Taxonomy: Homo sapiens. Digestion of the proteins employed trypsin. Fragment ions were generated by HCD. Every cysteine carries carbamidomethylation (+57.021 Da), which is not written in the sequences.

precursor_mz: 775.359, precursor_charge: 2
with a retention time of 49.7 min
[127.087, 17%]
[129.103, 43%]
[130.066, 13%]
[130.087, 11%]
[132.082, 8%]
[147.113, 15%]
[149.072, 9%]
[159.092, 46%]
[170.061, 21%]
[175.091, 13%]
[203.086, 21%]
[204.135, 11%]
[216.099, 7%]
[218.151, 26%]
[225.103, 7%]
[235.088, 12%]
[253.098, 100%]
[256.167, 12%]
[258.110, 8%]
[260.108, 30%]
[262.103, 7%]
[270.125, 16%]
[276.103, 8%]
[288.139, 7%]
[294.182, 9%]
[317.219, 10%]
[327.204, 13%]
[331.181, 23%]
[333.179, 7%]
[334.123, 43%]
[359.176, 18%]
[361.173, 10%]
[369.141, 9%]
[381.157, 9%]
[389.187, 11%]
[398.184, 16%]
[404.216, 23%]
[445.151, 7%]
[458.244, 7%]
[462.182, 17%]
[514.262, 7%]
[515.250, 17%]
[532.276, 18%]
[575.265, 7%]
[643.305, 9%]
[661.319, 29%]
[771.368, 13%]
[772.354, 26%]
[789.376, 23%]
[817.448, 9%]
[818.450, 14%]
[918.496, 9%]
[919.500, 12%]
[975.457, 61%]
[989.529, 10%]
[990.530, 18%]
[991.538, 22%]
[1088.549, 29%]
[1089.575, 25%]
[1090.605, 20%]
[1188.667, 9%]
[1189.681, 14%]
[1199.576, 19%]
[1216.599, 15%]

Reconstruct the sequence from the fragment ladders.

Taking the precursor at m/z 775.359 with its charge of 2+, we get a neutral mass of 1548.703 Da.

y ladder, read from the C-terminal end, beginning with water plus a proton (19.018):
y1 147.113: +128.095 = K
y2 218.151: +71.038 = A
y(n) 404.216: +186.065 = possibly W, or A + D, or E + G
y(n) 532.276: +128.060 = Q
y(n) 661.319: +129.043 = E
y(n) 789.376: +128.057 = Q
y(n) 975.457: +186.081 = W
y(n) 1088.549: +113.092 = L/I
y(n) 1216.599: +128.050 = Q
Taking the last y ion from MH+ leaves 333.11 = possibly M(+15.99) + W

The b series is read from the N-terminus and starts from a proton (1.007):
b2 334.123: +333.116 = possibly M(+15.99) + W
b3 462.182: +128.059 = Q
b4 575.265: +113.083 = L/I

These steps get as far as [333.116 Da]QLWQEQ[186.065 Da]AK, leaving the gaps open. I and L are not distinguished.

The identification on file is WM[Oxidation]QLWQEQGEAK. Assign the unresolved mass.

WM[Oxidation] weighs 333.115, for the gap of 333.116.
GE weighs 186.064, for the gap of 186.065.
The whole peptide comes to 1548.703 Da, against 1548.703 measured.

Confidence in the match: almost certain
What each peak is: y_8 975.457, W immonium 159.092, y_1-H2O 129.103, b_2 334.123, y_9 1088.549, y_6 661.319, y_7-NH3 772.354, y_2 218.151, y_7 789.376, y_4 404.216, y_10-NH3 1199.576, y_5 532.276, b_3 462.182, y_5-NH3 515.250, b_3-CH4SO 398.184, b_2-CH4SO 270.125, y_1 147.113, y_10 1216.599, y_7-H2O 771.368, y_1-NH3 130.087, internal-M[Oxidation]QL 389.187, y_6-H2O 643.305, internal-QE 258.110, internal-M[Oxidation]Q 276.103, b_3-NH3 445.151, y_5-H2O 514.262, b_4 575.265